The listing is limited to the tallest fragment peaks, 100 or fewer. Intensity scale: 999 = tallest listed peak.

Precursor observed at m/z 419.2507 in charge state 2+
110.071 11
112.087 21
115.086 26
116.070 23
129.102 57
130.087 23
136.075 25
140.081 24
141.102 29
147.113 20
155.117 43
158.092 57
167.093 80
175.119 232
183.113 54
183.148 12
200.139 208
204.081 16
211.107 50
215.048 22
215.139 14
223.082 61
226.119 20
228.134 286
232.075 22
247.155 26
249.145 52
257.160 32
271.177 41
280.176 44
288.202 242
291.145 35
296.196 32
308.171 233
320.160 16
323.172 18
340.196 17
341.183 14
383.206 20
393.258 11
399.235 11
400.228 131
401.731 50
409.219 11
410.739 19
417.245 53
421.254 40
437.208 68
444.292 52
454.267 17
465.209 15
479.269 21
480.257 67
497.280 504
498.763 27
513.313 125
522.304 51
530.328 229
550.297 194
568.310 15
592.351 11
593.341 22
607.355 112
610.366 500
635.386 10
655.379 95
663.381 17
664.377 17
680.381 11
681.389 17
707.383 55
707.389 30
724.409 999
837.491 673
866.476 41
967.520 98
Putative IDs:
#1 INIPPQR - 80%
Precursor neutral mass: 836.487 Da
Interpreted peaks: 112.087 immonium R-NH3 | 158.092 y1-NH3 | 175.119 y1 | 200.139 a2 | 211.107 b2-NH3 | 226.119 internal-PQ | 228.134 b2 | 249.145 y4^2+ | 323.172 internal-PPQ | 383.206 y3-NH3 | 400.228 y3 | 410.739 p-NH3^2+ | 479.269 y4-H2O | 480.257 y4-NH3 | 497.280 y4 | 593.341 y5-NH3 | 610.366 y5 | 635.386 a6 | 663.381 b6 | 707.383 y6-NH3 | 724.409 y6 | 837.491 p
Probable second peptide in the scan: GHLIEIR, 2+, precursor 419.25. Ions: 288.202 y2 | 308.171 b3 | 417.245 y3 | 421.254 b4 | 530.328 y4 | 550.297 b5

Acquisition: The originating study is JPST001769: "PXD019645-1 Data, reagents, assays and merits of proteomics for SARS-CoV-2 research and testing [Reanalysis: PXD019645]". Cleaved with trypsin. Measured on Orbitrap Fusion Lumos.